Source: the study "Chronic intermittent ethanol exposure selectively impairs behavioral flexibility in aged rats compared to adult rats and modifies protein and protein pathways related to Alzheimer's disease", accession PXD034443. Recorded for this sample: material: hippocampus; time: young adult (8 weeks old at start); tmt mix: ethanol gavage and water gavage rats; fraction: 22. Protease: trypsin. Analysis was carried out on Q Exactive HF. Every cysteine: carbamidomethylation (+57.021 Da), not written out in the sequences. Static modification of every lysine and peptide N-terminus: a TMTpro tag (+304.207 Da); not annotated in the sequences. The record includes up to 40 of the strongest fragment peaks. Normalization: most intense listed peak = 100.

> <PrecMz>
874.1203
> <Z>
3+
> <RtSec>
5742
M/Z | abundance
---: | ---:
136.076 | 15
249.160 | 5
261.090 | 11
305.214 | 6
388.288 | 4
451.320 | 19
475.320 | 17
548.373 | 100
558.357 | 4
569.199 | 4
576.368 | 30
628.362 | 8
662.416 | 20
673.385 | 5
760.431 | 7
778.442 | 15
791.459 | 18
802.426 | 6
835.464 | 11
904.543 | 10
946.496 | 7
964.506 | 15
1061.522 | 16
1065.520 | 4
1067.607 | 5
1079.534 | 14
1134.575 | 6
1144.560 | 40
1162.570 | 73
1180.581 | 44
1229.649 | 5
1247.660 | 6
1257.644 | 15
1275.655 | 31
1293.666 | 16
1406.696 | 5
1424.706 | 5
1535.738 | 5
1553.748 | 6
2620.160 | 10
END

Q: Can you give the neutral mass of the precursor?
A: Subtract 1.00728 from the m/z and multiply the result by 3: 2619.339 Da.

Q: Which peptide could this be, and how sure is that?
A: GITW(ox)GEDTLMEYLENPK 0.99

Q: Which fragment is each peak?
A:
  136.08 imm. Y
  261.09 internal ME
  305.21 intact tag
  451.32 y1
  475.32 b2
  548.37 y2
  558.36 b3-H2O
  576.37 b3
  662.42 y3
  760.43 b4-H2O
  778.44 b4
  791.46 y4
  835.46 b5
  904.54 y5
  946.50 b6-H2O
  964.51 b6
  1061.52 b7-H2O
  1067.61 y6
  1079.53 b7
  1162.57 b8-H2O
  1180.58 b8
  1275.66 b9-H2O
  1293.67 b9
  1406.70 b10-H2O
  1424.71 b10
  1535.74 b11-H2O
  1553.75 b11

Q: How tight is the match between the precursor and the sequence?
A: From the calculated m/z, 874.1202, an error of +0.1 ppm follows.

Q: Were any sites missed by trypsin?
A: None present.